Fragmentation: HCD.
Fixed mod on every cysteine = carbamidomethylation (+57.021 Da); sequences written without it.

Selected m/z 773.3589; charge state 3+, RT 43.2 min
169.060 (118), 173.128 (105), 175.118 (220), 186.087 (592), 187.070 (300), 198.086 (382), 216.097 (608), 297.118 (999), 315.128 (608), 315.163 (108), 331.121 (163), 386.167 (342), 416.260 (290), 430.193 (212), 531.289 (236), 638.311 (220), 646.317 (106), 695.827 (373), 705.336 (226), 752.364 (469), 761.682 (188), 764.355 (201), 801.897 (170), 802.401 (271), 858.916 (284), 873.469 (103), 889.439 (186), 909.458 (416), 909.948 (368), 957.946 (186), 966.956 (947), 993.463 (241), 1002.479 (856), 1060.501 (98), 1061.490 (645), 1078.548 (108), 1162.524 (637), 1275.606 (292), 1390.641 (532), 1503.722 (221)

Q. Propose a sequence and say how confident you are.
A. [Acetyl]-GSQADTNVIDLTGDDKDDLQR
Confidence: 99%

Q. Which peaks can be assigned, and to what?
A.
| m/z | ion |
|---|---|
| 175.118 | y1 |
| 416.260 | y3 |
| 531.289 | y4 |
| 646.317 | y5 |
| 889.439 | y7 |
| 1061.490 | y9 |
| 1162.524 | y10 |
| 1275.606 | y11 |
| 638.311 | y11 2+ |
| 1390.641 | y12 |
| 695.827 | y12 2+ |
| 1503.722 | y13 |
| 752.364 | y13 2+ |
| 801.897 | y14 2+ |
| 858.916 | y15 2+ |
| 909.458 | y16 2+ |
| 966.956 | y17 2+ |
| 1002.479 | y18 2+ |
| 187.070 | b2 |
| 315.128 | b3 |
| 386.167 | b4 |
| 957.946 | y17-H2O 2+ |
| 993.463 | y18-H2O 2+ |
| 169.060 | b2-H2O |
| 297.118 | b3-H2O |
| 198.086 | internal SQ-H2O |
| 216.097 | internal SQ |
| 315.163 | internal TNV |
| 331.121 | internal DTN |
| 430.193 | internal DTNV |
| 802.401 | y14 2+ 13C |

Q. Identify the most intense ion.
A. Identity of m/z 297.118: b3-H2O - the first 3 residues (GSQ), charge 1+ after loss of water.

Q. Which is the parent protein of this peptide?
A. Ubiquitin carboxyl-terminal hydrolase 25 (USP25, Q9UHP3), residues 84 to 104.

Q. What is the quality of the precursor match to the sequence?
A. m/z calculated: 773.3629. Resulting error: -5.2 ppm.